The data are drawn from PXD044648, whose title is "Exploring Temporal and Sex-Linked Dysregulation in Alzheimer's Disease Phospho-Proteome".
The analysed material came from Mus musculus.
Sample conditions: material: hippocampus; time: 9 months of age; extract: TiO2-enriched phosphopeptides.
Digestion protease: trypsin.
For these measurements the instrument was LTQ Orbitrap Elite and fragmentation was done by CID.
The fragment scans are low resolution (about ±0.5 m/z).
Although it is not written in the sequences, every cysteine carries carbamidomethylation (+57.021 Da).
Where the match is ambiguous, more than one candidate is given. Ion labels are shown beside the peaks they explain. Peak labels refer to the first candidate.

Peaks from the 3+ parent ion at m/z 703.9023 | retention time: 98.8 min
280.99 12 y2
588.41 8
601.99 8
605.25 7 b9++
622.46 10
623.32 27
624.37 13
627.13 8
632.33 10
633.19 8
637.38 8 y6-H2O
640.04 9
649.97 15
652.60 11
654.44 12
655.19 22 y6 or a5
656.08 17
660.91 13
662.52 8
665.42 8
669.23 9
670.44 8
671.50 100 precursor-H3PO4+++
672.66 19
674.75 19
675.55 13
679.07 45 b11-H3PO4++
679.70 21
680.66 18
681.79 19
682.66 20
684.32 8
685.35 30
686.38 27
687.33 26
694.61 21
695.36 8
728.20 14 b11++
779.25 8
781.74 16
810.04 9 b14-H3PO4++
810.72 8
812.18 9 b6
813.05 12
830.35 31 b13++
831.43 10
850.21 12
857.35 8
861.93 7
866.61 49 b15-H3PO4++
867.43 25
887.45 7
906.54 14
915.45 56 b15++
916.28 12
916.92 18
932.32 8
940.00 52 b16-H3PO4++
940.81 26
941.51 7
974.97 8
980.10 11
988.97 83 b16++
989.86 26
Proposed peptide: KEES[+79.9663]EES[+79.9663]DDDMGFGLFD [confident]
Modifications: phosphorylation on S4 and phosphorylation on S7 | Elemental formula: C81H118N18O42P2S | Calculated monoisotopic mass: 2108.6847 Da | Precursor mass error: +0.2 ppm | Bond coverage: 6 of 16 | Measured neutral mass: 2108.685 Da